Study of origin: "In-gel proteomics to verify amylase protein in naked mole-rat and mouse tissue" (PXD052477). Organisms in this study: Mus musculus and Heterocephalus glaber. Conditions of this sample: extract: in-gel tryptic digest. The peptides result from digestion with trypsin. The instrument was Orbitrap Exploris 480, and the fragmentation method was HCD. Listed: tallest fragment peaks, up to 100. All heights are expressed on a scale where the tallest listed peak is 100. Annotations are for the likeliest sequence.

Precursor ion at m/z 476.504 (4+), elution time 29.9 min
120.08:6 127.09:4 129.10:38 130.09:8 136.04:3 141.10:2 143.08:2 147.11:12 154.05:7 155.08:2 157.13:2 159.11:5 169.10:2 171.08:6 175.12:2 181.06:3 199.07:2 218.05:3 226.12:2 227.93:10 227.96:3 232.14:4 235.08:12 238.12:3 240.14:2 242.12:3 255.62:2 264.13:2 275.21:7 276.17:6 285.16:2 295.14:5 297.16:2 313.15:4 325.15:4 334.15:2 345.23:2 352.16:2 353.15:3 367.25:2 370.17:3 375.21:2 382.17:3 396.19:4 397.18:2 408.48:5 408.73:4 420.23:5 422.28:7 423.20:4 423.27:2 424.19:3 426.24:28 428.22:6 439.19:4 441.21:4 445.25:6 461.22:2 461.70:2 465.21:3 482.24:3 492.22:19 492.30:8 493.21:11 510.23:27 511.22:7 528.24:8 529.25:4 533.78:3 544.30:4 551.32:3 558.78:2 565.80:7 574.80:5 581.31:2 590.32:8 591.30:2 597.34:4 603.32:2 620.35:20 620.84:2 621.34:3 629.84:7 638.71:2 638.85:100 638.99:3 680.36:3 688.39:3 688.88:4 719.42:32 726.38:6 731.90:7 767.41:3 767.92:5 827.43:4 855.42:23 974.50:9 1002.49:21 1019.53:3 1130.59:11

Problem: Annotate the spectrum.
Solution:
147.11  y1
275.21  y2
422.28  y3
551.32  y4
680.36  y5
533.78  y8^2
590.32  y9^2
638.85  y10^2
426.24  y10^3
688.39  y11^2
731.90  y12^2
767.41  y13^2
544.30  y14^3
408.48  y14^4
370.17  b4
441.21  b5
528.24  b6
129.10  y1-H2O
130.09  y1-NH3
581.31  y9-H2O^2
629.84  y10-H2O^2
199.07  b2-NH3
352.16  b4-H2O
353.15  b4-NH3
423.20  b5-H2O
424.19  b5-NH3
510.23  b6-H2O
511.22  b6-NH3
603.32  b12-H2O^2
127.09  int(GP-CO)
141.10  int(PA-CO)
155.08  int(GP)
169.10  int(PA)
226.12  int(GPA)
242.12  int(SGP)
276.17  int(FK)
313.15  int(SGPA)
367.25  int(PLR)
597.34  int(PLRTE)
726.38  int(PLRTEE)
120.08  immonium F
408.73  y14^4 13C
688.88  y11^2 13C
767.92  y13^2 13C

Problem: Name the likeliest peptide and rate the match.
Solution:
1) QSGPASVPLRTEEEFKK (confidence 0.99)
Likely interfering peptide: SM[+15.9949]VQFIGR (2+, m/z 477.25): y1 175.12, y2 232.14, b2 235.08, b3 334.15, y4 492.30, y5 620.35, y6 719.42